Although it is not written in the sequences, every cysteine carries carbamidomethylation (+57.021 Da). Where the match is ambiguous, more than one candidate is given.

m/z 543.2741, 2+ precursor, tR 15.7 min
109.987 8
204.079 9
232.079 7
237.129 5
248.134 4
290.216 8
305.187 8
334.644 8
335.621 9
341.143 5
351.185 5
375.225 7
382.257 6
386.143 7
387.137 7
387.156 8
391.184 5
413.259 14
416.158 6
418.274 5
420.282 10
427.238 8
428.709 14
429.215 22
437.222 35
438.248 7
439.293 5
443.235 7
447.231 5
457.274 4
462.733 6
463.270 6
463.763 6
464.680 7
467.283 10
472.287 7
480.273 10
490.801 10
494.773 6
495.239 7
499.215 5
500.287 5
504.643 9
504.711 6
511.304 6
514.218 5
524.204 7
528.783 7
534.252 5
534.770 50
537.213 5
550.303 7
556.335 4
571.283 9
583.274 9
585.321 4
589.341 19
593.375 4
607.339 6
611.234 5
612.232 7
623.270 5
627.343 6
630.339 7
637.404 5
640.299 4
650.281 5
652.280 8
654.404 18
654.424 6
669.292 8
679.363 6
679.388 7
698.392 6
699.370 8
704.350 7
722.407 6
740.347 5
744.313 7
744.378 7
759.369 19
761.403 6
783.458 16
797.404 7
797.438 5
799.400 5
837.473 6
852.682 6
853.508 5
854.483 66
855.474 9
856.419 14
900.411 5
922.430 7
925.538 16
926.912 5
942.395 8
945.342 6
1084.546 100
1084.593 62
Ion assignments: 305.187 y(3) +GTK; 418.274 y(4) +L; 654.404 y(6) +VH; 783.458 y(7) +E; 854.483 y(8) +A; 463.270 y(9)++ +A; 232.079 b(2) +CA; 650.281 b(6)-H2O; 534.770 p-NH3++
Candidates, best first:
1. CAAEVHLGTK (uncertain)

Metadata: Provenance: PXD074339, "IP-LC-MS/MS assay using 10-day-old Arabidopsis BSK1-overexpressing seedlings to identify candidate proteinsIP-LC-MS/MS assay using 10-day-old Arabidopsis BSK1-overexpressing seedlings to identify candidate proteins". This one is from Arabidopsis thaliana. Conditions of this sample: material: seedlings; time: 10 days; extract: anti-GFP immunoprecipitation. Proteins were subjected to digestion with trypsin. Tandem mass spectra were obtained on timsTOF Pro by means of CID fragmentation.